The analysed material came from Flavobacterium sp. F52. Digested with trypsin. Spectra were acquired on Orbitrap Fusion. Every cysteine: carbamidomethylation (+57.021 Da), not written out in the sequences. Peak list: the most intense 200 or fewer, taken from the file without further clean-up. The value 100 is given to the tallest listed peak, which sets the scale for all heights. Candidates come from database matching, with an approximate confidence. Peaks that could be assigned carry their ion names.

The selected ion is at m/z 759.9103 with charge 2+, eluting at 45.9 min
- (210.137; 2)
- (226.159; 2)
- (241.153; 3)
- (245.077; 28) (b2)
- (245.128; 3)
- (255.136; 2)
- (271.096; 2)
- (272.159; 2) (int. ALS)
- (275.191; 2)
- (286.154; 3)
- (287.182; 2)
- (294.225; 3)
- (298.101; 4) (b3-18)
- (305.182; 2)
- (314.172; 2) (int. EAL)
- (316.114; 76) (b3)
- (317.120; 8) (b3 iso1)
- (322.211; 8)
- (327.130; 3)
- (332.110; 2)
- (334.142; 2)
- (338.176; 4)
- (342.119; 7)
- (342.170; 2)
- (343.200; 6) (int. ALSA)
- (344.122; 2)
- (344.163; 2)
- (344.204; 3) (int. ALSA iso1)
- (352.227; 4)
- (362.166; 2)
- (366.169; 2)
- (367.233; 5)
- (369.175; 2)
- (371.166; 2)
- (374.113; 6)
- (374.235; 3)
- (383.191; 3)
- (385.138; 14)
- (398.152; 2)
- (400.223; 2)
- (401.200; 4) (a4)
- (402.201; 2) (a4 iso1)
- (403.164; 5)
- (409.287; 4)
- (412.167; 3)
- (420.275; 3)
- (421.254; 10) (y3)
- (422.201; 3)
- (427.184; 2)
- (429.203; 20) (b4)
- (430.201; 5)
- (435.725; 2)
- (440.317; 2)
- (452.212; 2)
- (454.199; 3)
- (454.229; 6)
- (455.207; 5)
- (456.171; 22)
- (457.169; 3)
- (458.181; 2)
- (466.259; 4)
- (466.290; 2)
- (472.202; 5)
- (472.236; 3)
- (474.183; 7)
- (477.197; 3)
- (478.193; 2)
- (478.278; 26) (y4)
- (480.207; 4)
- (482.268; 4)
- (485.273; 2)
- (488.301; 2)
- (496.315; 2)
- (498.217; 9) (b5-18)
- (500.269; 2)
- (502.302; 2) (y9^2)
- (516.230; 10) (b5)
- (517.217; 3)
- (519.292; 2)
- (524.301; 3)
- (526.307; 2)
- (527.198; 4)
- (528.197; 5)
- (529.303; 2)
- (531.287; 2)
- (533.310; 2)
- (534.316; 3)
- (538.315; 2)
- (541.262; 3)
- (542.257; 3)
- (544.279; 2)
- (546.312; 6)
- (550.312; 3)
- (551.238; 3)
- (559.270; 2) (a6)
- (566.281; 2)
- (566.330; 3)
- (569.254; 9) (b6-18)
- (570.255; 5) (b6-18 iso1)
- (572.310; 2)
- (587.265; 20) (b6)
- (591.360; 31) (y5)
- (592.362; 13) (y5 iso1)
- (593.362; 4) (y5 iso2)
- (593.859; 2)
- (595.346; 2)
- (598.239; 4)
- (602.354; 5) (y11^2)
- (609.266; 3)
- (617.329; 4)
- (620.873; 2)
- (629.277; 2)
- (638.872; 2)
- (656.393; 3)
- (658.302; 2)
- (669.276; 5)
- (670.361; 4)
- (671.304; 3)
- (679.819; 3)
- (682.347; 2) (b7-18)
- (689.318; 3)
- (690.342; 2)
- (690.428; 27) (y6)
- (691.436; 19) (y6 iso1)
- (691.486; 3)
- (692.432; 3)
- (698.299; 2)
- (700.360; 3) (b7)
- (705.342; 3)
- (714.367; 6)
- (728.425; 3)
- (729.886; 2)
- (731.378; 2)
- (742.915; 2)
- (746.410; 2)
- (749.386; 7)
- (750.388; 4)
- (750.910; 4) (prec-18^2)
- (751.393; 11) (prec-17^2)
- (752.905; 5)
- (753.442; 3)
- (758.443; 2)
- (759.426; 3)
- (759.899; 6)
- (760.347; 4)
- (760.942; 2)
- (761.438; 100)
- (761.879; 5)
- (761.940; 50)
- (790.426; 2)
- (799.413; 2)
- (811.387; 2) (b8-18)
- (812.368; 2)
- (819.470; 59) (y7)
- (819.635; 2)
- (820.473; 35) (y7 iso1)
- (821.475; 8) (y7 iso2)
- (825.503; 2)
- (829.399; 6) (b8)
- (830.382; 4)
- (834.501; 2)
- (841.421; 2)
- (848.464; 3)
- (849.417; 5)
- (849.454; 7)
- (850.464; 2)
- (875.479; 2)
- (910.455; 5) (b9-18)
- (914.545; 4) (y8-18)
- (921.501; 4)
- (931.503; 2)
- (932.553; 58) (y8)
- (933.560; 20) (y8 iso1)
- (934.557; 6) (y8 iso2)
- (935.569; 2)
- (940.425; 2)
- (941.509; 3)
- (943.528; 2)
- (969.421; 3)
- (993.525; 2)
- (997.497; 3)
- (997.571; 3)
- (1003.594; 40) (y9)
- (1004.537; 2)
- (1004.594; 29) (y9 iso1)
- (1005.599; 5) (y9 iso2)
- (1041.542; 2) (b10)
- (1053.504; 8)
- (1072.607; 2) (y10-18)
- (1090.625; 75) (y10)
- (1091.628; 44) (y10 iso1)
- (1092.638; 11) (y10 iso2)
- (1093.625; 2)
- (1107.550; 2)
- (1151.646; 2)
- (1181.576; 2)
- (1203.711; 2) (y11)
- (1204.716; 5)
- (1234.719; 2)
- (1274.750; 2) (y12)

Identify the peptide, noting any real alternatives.
DEALSALEVLGFVR (very high)

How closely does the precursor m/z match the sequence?
Error -1.9 ppm vs. calculated m/z 759.9118.

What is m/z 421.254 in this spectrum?
The m/z 421.254 peak is y3, meaning the last 3 residues (FVR), charge 1+.